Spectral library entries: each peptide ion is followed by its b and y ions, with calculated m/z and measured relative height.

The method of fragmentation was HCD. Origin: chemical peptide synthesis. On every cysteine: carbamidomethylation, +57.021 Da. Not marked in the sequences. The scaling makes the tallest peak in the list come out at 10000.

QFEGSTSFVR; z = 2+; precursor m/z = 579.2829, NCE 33
175.119 2373 y(1) | 274.187 908 y(2) | 276.134 880 b(2) | 305.171 59 y(5)^2 | 405.177 500 b(3) | 421.256 1476 y(3) | 462.198 121 b(4) | 508.288 3325 y(4) | 609.336 3669 y(5) | 696.367 2693 y(6) |
753.389 10000 y(7) | 882.432 8472 y(8) | 1029.500 1243 y(9)

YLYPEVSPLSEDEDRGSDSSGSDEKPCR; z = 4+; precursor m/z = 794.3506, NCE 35
175.119 2480 y(1) | 277.155 10000 b(2) | 335.150 437 y(2) | 345.174 373 y(5)^2 | 402.687 230 y(6)^2 | 432.202 5923 y(3) | 440.218 287 b(3) | 518.230 578 y(9)^2 | 560.297 4321 y(4) | 561.746 876 y(10)^2 |
689.340 5483 y(5) | 704.951 296 y(19)^3 | 769.337 3826 y(14)^2 | 774.996 1490 y(21)^3 | 804.007 815 y(22)^3 | 826.850 1407 y(15)^2 | 891.371 3591 y(16)^2 | 948.420 1050 y(8) | 948.885 1354 y(17)^2 | 1013.406 1256 y(18)^2 |
1035.452 504 y(9) | 1056.922 5693 y(19)^2 | 1113.464 2408 y(20)^2 | 1122.484 3547 y(10) | 1161.991 5327 y(21)^2 | 1205.507 2888 y(22)^2 | 1237.511 274 y(11) | 1255.041 1735 y(23)^2 | 1319.562 950 y(24)^2 | 1324.543 215 y(12) |
1381.565 628 y(13)

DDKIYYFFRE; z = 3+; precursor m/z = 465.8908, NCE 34
148.060 418 y(1) | 226.119 471 y(3)^2 | 231.061 274 b(2) | 299.653 903 y(4)^2 | 304.162 1633 y(2) | 318.155 23 b(5)^2 | 359.156 1575 b(3) | 381.184 101 y(5)^2 | 451.230 10000 y(3) | 472.240 3311 b(4) |
583.306 94 y(8)^2 | 598.298 9941 y(4) | 635.304 2888 b(5) | 761.362 2170 y(5) | 798.367 646 b(6) | 924.425 353 y(6) | 1037.509 140 y(7)

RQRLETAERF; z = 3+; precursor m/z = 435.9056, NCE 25
166.086 2424 y(1) | 221.138 2698 b(3)^2 | 277.680 829 b(4)^2 | 322.187 2710 y(2) | 342.201 6714 b(5)^2 | 392.725 1411 b(6)^2 | 428.243 2683 b(7)^2 | 451.230 1952 y(3) | 492.765 10000 b(8)^2 | 522.267 3835 y(4) |
575.304 2377 y(9)^2 | 623.315 8467 y(5) | 752.357 2676 y(6) | 865.441 1495 y(7)

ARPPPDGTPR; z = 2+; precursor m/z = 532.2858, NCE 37
175.119 591 y(1) | 228.146 5366 b(2) | 272.172 449 y(2) | 321.664 335 y(6)^2 | 370.190 1968 y(7)^2 | 418.717 2527 y(8)^2 | 430.241 5991 y(4) | 634.331 3833 b(6) | 642.321 1113 y(6) | 691.352 436 b(7) |
739.373 1263 y(7) | 792.400 1920 b(8) | 836.426 10000 y(8)

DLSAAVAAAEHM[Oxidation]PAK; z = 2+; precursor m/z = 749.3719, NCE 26
147.113 792 y(1) | 218.150 130 y(2) | 229.118 2411 b(2) | 315.203 3225 y(3) | 316.150 1932 b(3) | 387.187 2297 b(4) | 435.711 88 y(8)^2 | 458.225 8413 b(5) | 462.238 1710 y(4) | 471.229 528 y(9)^2 |
520.763 1345 y(10)^2 | 556.282 1720 y(11)^2 | 557.293 3337 b(6) | 591.800 2357 y(12)^2 | 599.297 1737 y(5) | 628.330 2015 b(7) | 635.316 4639 y(13)^2 | 676.319 143 b(14)^2 | 691.858 1018 y(14)^2 | 699.367 1282 b(8) |
728.340 1998 y(6) | 770.404 577 b(9) | 799.377 3718 y(7) | 870.414 5454 y(8) | 899.447 273 b(10) | 941.451 10000 y(9) | 1036.506 748 b(11) | 1040.519 4204 y(10) | 1111.556 2328 y(11) | 1182.594 769 y(12) |
1183.541 1434 b(12) | 1269.626 680 y(13) | 1351.631 360 b(14)

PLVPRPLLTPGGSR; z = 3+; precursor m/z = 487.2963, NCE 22
175.119 57 y(1) | 211.144 3538 b(2) | 237.127 1924 y(5)^2 | 282.187 113 b(5)^2 | 287.651 363 y(6)^2 | 310.213 1743 b(3) | 330.713 51 b(6)^2 | 376.194 269 y(4) | 387.255 110 b(7)^2 | 443.797 466 b(8)^2 |
449.261 45 y(9)^2 | 473.247 2546 y(5) | 494.321 1898 b(9)^2 | 527.312 58 y(10)^2 | 571.358 44 b(11)^2 | 574.294 362 y(6) | 575.838 10000 y(11)^2 | 625.372 8364 y(12)^2 | 660.419 71 b(6) | 681.914 3762 y(13)^2 |
687.378 104 y(7) | 773.503 66 b(7) | 886.587 382 b(8) | 897.515 127 y(9) | 987.635 634 b(9)

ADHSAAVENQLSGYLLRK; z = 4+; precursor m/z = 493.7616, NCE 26
147.113 176 y(1) | 208.653 21 y(3)^2 | 241.603 28 b(5)^2 | 265.195 33 y(4)^2 | 277.122 373 b(6)^2 | 303.214 341 y(2) | 324.130 350 b(3) | 326.656 369 b(7)^2 | 346.726 183 y(5)^2 | 359.885 46 y(9)^3 |
375.237 714 y(6)^2 | 391.177 390 b(8)^2 | 397.900 216 y(10)^3 | 411.162 450 b(4) | 416.298 663 y(3) | 418.753 3745 y(7)^2 | 440.914 35 y(11)^3 | 448.199 461 b(9)^2 | 473.937 250 y(12)^3 | 475.295 3918 y(8)^2 |
482.199 1824 b(5) | 512.228 350 b(10)^2 | 529.382 786 y(4) | 539.324 1683 y(9)^2 | 553.237 10000 b(6) | 596.346 6016 y(10)^2 | 660.867 4814 y(11)^2 | 692.445 348 y(5) | 710.401 530 y(12)^2 | 745.920 34 y(13)^2 |
749.467 1132 y(6) | 781.348 1127 b(8) | 836.499 2313 y(7) | 895.390 234 b(9) | 949.583 807 y(8) | 1023.449 146 b(10)